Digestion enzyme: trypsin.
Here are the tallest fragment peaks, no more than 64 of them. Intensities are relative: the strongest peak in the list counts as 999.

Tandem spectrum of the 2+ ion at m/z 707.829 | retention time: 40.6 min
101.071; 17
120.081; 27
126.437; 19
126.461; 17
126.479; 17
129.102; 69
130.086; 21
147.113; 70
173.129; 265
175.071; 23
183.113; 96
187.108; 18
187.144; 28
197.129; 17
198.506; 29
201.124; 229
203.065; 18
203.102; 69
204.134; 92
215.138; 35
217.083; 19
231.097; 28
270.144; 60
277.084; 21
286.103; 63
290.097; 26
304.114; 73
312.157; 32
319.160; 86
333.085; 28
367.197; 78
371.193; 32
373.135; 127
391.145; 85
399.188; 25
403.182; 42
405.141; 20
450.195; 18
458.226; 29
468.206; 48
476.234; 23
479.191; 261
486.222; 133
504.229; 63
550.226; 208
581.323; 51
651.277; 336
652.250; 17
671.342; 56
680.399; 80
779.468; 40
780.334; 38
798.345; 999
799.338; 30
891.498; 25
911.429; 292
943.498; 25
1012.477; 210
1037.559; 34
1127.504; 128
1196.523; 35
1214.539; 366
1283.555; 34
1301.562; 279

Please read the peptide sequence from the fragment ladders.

Converting the precursor at m/z 707.829 (2+) to neutral mass gives 1413.643 Da.

y series, C-terminal end first, starting from the mass of water plus a proton (19.018):
y1 147.113: +128.095 = K
y3 319.160: +172.047 = possibly D + G (order not shown)
y4 479.191: +160.031 = C(+57.02)
y5 550.226: +71.035 = A
y6 651.277: +101.051 = T
y7 798.345: +147.068 = F
y8 911.429: +113.084 = L/I
y9 1012.477: +101.048 = T
y10 1127.504: +115.027 = D
y11 1214.539: +87.035 = S
y12 1301.562: +87.023 = S
Spacing between the final y ion and MH+: 113.09 = L/I

The b series is read from the N-terminus and starts from a proton (1.007):
b2 201.124: +200.117 = possibly L/I + S, or T + V (order not shown)
b4 403.182: +202.058 = possibly A + M, or D + S (order not shown)
b5 504.229: +101.047 = T

The steps fix LSSDTLFTAC(cam)[172.047]K, where a mass stands for residues that they leave open. Leu and Ile weigh the same, so both are written L.

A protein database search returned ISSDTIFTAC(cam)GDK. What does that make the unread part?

GD weighs 172.048, for the gap of 172.047.
Whole peptide: calculated 1413.645 Da, measured 1413.643.

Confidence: 0.98
Annotation: 120.081 = imm F | 129.102 = y1-H2O+ | 130.086 = y1-NH3+ | 147.113 = y1+ | 173.129 = a2+ | 175.071 = SS internal | 183.113 = b2-H2O+ | 187.144 = TI-CO internal | 197.129 = TI-H2O internal | 201.124 = b2+ | 203.065 = SD internal | 215.138 = TI internal | 217.083 = DT internal | 270.144 = b3-H2O+ | 286.103 = SDT-H2O internal | 290.097 = SSD internal | 304.114 = SDT internal | 319.160 = y3+ | 333.085 = C(cam)GD internal | 391.145 = SSDT internal | 403.182 = b4+ | 476.234 = a5+ | 479.191 = y4+ | 486.222 = b5-H2O+ | 504.229 = b5+ | 550.226 = y5+ | 651.277 = y6+ | 780.334 = y7-H2O+ | 798.345 = y7+ | 911.429 = y8+ | 1012.477 = y9+ | 1127.504 = y10+ | 1196.523 = y11-H2O+ | 1214.539 = y11+ | 1283.555 = y12-H2O+ | 1301.562 = y12+